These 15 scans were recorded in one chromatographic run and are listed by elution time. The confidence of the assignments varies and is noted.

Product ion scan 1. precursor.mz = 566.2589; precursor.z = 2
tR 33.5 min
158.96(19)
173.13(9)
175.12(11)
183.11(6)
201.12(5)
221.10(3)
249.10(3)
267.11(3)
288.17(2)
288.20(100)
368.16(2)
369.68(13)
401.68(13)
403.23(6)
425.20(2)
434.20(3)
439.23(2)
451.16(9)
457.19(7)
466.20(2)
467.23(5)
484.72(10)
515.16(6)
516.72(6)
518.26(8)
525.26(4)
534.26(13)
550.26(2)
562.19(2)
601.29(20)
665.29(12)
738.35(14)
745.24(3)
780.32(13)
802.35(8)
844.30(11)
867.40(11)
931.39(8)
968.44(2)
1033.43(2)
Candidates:
1. VTEHM(ox)DDIR	confident
Fragment annotation:
* 173.13 = a2
* 175.12 = y1
* 183.11 = b2-18
* 201.12 = b2
* 249.10 = int EH-18
* 267.11 = int EH
* 288.20 = y2
* 368.16 = int TEH
* 369.68 = y6-64^2
* 401.68 = y6^2
* 403.23 = y3
* 434.20 = y7-64^2
* 439.23 = a4
* 457.19 = y7-18^2
* 466.20 = y7^2
* 467.23 = b4
* 484.72 = y8-64^2
* 515.16 = int HM(ox)DD
* 516.72 = y8^2
* 518.26 = y4
* 534.26 = prec-64^2
* 550.26 = b5-64
* 601.29 = y5-64
* 665.29 = y5
* 738.35 = y6-64
* 780.32 = b7-64
* 802.35 = y6
* 867.40 = y7-64
* 931.39 = y7
* 968.44 = y8-64

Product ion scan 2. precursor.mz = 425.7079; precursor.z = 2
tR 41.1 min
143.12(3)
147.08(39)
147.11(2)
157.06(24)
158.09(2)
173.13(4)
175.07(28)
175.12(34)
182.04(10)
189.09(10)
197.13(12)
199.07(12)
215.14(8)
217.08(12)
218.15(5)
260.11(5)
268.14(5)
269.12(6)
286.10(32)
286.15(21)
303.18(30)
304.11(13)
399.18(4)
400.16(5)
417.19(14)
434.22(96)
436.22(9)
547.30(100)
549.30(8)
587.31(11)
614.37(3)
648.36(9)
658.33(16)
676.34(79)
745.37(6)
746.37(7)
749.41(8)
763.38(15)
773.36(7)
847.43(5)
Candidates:
1. SSEIMQR	confident
Fragment annotation:
* 147.08 = a2
* 157.06 = b2-18
* 158.09 = y1-17
* 175.07 = b2
* 175.12 = y1
* 189.09 = int SE-28
* 199.07 = int SE-18
* 217.08 = int SE
* 260.11 = int MQ
* 286.10 = b3-18
* 286.15 = y2-17
* 303.18 = y2
* 304.11 = b3
* 399.18 = b4-18
* 434.22 = y3
* 547.30 = y4
* 658.33 = y5-18
* 676.34 = y5
* 745.37 = y6-18
* 763.38 = y6

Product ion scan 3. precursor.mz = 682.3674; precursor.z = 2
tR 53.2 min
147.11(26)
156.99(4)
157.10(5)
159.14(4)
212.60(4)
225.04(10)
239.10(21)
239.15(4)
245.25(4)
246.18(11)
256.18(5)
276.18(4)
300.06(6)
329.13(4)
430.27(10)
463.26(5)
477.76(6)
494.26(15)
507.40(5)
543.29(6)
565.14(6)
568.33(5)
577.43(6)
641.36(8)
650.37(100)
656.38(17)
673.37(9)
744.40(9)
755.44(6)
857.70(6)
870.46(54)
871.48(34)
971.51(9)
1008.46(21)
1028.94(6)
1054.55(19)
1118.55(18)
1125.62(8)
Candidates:
1. VRGTEIVDTM(ox)VK	confident
Fragment annotation:
* 147.11 = y1
* 239.15 = b2-17
* 246.18 = y2
* 256.18 = b2
* 430.27 = y4-64
* 494.26 = y4
* 543.29 = b5
* 650.37 = prec-64^2
* 656.38 = b6
* 673.37 = prec-18^2
* 755.44 = b7
* 870.46 = b8
* 971.51 = b9
* 1054.55 = b10-64
* 1118.55 = b10

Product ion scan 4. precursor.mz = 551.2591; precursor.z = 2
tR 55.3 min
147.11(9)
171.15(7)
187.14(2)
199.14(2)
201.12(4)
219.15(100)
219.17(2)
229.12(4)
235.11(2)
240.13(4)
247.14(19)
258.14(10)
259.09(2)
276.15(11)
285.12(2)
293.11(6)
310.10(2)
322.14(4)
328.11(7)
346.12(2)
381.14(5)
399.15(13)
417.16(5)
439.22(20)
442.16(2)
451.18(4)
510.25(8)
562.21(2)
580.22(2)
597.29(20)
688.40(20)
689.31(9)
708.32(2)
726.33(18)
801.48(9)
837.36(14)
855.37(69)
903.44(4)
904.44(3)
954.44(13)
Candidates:
1. FVEESAYEK	confident
Fragment annotation:
* 147.11 = y1
* 201.12 = int VE-28
* 219.15 = a2
* 229.12 = int VE
* 235.11 = int AY
* 247.14 = b2
* 258.14 = y2-18
* 259.09 = int EE
* 276.15 = y2
* 293.11 = int YE
* 322.14 = int SAY
* 328.11 = int EES-18
* 346.12 = int EES
* 417.16 = int EESA
* 439.22 = y3
* 451.18 = int ESAY
* 510.25 = y4
* 597.29 = y5
* 726.33 = y6
* 837.36 = y7-18
* 855.37 = y7
* 954.44 = y8

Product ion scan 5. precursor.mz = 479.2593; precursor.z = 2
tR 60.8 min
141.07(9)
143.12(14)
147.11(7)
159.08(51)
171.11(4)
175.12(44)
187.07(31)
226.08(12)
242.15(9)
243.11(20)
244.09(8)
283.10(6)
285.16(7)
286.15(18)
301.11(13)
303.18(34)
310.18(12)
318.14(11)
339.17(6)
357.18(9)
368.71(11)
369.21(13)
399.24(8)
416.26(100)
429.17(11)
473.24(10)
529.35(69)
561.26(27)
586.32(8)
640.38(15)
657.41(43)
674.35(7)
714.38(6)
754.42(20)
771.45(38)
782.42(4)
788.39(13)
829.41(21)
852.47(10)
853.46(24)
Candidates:
1. DANQILQR	confident
Fragment annotation:
* 159.08 = a2
* 175.12 = y1
* 187.07 = b2
* 242.15 = int QI
* 243.11 = int NQ
* 283.10 = b3-18
* 286.15 = y2-17
* 301.11 = b3
* 303.18 = y2
* 399.24 = y3-17
* 416.26 = y3
* 429.17 = b4
* 529.35 = y4
* 640.38 = y5-17
* 657.41 = y5
* 754.42 = y6-17
* 771.45 = y6
Probably mixed in: GADGALYYK (2+), giving y1 147.11, b3 244.09, y2 310.18, y3 473.24, y4 586.32, y6 714.38, y7 829.41

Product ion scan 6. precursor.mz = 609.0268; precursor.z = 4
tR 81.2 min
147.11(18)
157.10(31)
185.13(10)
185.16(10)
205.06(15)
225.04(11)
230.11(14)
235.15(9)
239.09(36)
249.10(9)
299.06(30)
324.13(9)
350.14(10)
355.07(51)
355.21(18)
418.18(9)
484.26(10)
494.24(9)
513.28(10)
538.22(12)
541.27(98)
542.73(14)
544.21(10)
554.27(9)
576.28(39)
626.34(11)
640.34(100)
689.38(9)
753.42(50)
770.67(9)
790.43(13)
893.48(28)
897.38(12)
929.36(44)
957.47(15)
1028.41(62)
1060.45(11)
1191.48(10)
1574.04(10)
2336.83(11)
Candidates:
1. GVMMVEHGDEVYEGM(ox)IVGEHAK	likely
2. GVMM(ox)VEHGDEVYEGMIVGEHAK	unlikely
3. GVM(ox)MVEHGDEVYEGMIVGEHAK	unlikely
Fragment annotation for the leading candidate:
* 147.11 = y1
* 157.10 = b2
* 324.13 = int EHG
* 350.14 = int YEG
* 355.21 = y3
* 484.26 = y4
* 541.27 = y5
* 640.34 = y6
* 753.42 = y7
* 893.48 = y9-64
* 897.38 = b16^2
* 957.47 = y9

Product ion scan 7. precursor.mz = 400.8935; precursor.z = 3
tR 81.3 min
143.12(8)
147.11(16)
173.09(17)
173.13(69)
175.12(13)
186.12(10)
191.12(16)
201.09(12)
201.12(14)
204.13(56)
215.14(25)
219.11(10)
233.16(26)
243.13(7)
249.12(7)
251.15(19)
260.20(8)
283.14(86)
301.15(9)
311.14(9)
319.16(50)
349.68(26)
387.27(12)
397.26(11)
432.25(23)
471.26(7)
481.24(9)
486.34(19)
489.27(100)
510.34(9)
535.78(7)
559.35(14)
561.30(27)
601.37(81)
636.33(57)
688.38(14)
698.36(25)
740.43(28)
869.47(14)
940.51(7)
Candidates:
1. IFAETELHLK	probable
Fragment annotation:
* 147.11 = y1
* 233.16 = a2
* 260.20 = y2
* 397.26 = y3
* 510.34 = y4
* 535.78 = y9-17^2
* 740.43 = y6
* 869.47 = y7
* 940.51 = y8
Probably mixed in: YFGIDGK (2+), giving y2 204.13, b2 311.14, y3 319.16, b4 481.24, y5 489.27, y6 636.33

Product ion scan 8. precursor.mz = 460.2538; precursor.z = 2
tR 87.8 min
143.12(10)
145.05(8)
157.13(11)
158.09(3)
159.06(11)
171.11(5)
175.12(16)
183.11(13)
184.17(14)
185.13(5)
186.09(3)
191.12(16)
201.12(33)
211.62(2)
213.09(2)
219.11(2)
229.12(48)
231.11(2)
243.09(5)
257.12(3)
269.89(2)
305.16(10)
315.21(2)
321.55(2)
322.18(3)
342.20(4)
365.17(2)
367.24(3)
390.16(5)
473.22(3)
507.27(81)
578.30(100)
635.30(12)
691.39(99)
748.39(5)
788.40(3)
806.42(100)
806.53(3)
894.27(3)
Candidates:
1. IDLAGQFR	confident
Fragment annotation:
* 157.13 = int LA-28
* 158.09 = y1-17
* 175.12 = y1
* 185.13 = int LA
* 186.09 = int GQ
* 201.12 = a2
* 229.12 = b2
* 257.12 = int AGQ
* 305.16 = y2-17
* 322.18 = y2
* 342.20 = b3
* 507.27 = y4
* 578.30 = y5
* 691.39 = y6
* 788.40 = y7-18
* 806.42 = y7

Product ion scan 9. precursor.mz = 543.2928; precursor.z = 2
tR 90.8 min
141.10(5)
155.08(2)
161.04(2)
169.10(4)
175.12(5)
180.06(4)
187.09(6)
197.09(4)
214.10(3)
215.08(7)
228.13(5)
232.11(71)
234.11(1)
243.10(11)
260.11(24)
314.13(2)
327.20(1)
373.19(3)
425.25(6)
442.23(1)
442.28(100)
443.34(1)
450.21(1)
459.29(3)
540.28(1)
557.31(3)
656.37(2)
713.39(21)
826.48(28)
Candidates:
1. C(cam)VLGVDPGLR	confident
Fragment annotation:
* 155.08 = int PG
* 175.12 = y1
* 232.11 = a2
* 260.11 = b2
* 373.19 = b3
* 425.25 = y4-17
* 442.28 = y4
* 540.28 = y5-17
* 557.31 = y5
* 656.37 = y6
* 713.39 = y7
* 826.48 = y8

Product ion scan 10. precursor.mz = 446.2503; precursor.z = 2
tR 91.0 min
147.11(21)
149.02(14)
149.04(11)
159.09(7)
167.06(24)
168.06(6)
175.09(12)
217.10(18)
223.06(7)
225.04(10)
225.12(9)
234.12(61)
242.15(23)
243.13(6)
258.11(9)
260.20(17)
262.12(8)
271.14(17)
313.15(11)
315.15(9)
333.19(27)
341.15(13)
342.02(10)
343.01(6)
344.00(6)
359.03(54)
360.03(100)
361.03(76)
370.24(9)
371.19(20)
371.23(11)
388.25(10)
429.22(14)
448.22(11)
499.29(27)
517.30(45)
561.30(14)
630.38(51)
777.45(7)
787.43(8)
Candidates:
1. NFLEQLK	confident
Fragment annotation:
* 147.11 = y1
* 234.12 = a2
* 260.20 = y2
* 262.12 = b2
* 370.24 = y3-18
* 371.19 = int LEQ
* 371.23 = y3-17
* 388.25 = y3
* 499.29 = y4-18
* 517.30 = y4
* 630.38 = y5
* 777.45 = y6

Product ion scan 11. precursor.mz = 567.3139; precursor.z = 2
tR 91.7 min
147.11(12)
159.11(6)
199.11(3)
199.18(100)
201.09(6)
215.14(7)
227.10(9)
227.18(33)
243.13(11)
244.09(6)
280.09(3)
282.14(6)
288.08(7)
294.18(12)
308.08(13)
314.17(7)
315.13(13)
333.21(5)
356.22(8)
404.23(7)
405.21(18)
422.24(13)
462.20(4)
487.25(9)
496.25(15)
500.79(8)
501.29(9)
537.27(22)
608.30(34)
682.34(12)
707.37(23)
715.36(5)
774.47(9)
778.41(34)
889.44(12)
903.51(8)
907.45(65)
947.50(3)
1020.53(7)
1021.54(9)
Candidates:
1. IIEAVADQFK	confident
Fragment annotation:
* 147.11 = y1
* 199.18 = a2
* 201.09 = int EA
* 215.14 = int IE-28
* 227.18 = b2
* 243.13 = int IE
* 244.09 = int DQ
* 294.18 = y2
* 314.17 = int IEA
* 315.13 = int ADQ
* 356.22 = b3
* 404.23 = y3-18
* 405.21 = y3-17
* 422.24 = y3
* 462.20 = int ADQF
* 537.27 = y4
* 608.30 = y5
* 707.37 = y6
* 778.41 = y7
* 889.44 = y8-18
* 907.45 = y8
* 1020.53 = y9
* 1021.54 = y9 iso1

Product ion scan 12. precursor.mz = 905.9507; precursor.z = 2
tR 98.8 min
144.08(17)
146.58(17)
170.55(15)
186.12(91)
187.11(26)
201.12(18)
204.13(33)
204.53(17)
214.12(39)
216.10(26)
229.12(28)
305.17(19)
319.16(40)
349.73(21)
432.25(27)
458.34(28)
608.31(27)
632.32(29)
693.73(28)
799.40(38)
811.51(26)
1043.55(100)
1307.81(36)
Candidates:
1. NVSQSVENHIAEAIDGK	probable
Fragment annotation:
* 186.12 = a2
* 187.11 = y2-17
* 201.12 = int VE-28
* 204.13 = y2
* 214.12 = b2
* 216.10 = int SQ
* 229.12 = int VE
* 319.16 = y3
* 432.25 = y4
* 632.32 = y6
* 799.40 = y15^2

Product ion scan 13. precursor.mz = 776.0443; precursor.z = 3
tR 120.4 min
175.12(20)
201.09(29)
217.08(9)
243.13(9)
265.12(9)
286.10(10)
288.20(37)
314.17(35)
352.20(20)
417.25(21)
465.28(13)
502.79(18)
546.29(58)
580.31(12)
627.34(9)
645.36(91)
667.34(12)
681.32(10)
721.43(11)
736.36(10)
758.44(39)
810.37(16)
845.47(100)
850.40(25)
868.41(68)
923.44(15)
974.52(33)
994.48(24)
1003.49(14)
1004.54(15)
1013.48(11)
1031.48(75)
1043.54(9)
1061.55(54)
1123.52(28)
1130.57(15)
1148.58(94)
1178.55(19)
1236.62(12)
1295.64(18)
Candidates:
1. ITHIDSSNYFSSESLVEELR	confident
Fragment annotation:
* 175.12 = y1
* 217.08 = int SE
* 243.13 = int EL
* 288.20 = y2
* 352.20 = b3
* 417.25 = y3
* 465.28 = b4
* 546.29 = y4
* 580.31 = b5
* 645.36 = y5
* 667.34 = b6
* 736.36 = b7-18
* 758.44 = y6
* 845.47 = y7
* 850.40 = b8-18
* 868.41 = b8
* 974.52 = y8
* 1031.48 = b9
* 1043.54 = y9-18
* 1061.55 = y9
* 1130.57 = y10-18
* 1148.58 = y10
* 1178.55 = b10
* 1295.64 = y11

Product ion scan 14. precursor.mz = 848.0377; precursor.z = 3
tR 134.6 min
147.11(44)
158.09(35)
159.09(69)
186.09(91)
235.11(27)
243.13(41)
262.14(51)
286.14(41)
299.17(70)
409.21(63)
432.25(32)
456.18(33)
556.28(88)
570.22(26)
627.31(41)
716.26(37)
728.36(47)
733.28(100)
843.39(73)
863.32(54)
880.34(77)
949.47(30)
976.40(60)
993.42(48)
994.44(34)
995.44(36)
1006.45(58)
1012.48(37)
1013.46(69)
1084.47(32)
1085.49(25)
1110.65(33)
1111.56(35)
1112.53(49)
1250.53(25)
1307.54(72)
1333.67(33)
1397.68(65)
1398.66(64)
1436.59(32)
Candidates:
1. NPEDNYFIIEGDEYDTAFFDK	confident
Fragment annotation:
* 147.11 = y1
* 243.13 = int IE
* 262.14 = y2
* 409.21 = y3
* 456.18 = b4
* 556.28 = y4
* 570.22 = b5
* 627.31 = y5
* 716.26 = b6-17
* 728.36 = y6
* 733.28 = b6
* 843.39 = y7
* 863.32 = b7-17
* 880.34 = b7
* 976.40 = b8-17
* 993.42 = b8
* 1006.45 = y8
* 1250.53 = y10
* 1307.54 = y11
* 1436.59 = y12

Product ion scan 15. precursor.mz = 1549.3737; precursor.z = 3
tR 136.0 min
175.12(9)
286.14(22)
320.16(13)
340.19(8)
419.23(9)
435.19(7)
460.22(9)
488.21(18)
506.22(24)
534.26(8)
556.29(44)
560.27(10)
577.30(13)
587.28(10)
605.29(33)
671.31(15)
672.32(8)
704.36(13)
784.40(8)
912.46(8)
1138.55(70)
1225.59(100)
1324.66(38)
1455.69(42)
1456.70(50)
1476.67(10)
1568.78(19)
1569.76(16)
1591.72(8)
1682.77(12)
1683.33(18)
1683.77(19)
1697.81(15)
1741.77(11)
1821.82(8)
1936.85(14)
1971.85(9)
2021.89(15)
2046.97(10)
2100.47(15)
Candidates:
1. ADVYGVVANDYDANDINRDDLYEGYQEIMVSPEQIDAFYR	probable
Fragment annotation:
* 175.12 = y1
* 286.14 = b3
* 320.16 = int VYG
* 419.23 = int VYGV
* 435.19 = int DVYG
* 488.21 = b5-18
* 506.22 = b5
* 534.26 = int YQEI
* 556.29 = y4
* 587.28 = b6-18
* 605.29 = b6
* 671.31 = y5
* 704.36 = b7
* 784.40 = y6
* 912.46 = y7
* 1138.55 = y9
* 1225.59 = y10
* 1324.66 = y11
* 1455.69 = y12
* 1456.70 = y12 iso1
* 1568.78 = y13
* 1682.77 = y28^2
* 1697.81 = y14
* 1821.82 = y30^2
* 1971.85 = y33^2

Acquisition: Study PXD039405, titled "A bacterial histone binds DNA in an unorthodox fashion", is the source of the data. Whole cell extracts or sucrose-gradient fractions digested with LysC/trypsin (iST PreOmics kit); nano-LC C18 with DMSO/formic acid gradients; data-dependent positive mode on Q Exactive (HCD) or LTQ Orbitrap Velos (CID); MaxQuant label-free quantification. Recorded for this sample: organism: Bdellovibrio bacteriovorus; material: cells; extract: whole cell extract; method: Q Exactive, HCD, 120 min gradient. Digestion was done with trypsin. How were the ions fragmented? By HCD.